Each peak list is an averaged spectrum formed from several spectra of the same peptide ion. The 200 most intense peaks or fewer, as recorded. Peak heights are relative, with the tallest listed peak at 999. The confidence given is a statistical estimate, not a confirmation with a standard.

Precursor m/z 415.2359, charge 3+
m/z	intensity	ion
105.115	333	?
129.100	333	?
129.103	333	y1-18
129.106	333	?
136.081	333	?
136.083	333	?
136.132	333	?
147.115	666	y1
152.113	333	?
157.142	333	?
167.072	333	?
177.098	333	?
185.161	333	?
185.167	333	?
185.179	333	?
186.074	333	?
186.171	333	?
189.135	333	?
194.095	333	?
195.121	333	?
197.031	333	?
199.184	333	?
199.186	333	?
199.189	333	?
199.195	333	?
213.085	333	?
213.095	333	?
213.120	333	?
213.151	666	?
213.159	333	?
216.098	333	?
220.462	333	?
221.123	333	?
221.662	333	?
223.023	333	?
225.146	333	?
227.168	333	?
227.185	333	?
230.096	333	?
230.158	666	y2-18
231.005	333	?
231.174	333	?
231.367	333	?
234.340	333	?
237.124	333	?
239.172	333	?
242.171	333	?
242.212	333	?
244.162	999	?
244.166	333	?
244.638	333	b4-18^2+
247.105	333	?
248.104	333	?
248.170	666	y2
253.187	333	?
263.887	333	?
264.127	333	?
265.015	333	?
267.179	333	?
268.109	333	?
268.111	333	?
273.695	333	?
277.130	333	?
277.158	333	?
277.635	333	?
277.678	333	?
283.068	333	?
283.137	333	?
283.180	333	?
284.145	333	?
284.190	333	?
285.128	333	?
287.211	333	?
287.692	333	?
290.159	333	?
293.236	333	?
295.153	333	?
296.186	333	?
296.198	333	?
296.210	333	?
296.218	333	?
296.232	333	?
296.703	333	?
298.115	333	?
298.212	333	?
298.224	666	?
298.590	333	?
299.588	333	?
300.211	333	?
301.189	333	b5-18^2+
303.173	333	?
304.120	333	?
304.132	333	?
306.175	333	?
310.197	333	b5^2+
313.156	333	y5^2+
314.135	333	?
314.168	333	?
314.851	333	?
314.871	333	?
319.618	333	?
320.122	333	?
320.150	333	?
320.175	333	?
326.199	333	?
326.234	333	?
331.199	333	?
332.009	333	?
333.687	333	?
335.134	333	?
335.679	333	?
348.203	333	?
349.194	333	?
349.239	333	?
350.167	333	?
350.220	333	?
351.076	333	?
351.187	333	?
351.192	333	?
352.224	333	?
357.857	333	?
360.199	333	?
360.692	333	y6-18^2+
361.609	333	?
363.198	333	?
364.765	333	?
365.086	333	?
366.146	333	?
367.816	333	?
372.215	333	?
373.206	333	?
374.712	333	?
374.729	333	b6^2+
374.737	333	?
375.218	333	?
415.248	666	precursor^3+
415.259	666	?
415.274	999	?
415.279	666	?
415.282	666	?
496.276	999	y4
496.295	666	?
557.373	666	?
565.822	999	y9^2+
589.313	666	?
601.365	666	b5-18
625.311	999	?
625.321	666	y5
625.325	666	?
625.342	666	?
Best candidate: IKYTIETFTK [confident]
Modifications: none | Calculated mass: 1242.6860 Da | Explained intensity: 14% | Bond coverage: 5 of 9 | Order not fixed by the main ion series: K2-I5, T7-F8

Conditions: Sample species: Zea mays. Spectra were acquired by CID fragmentation.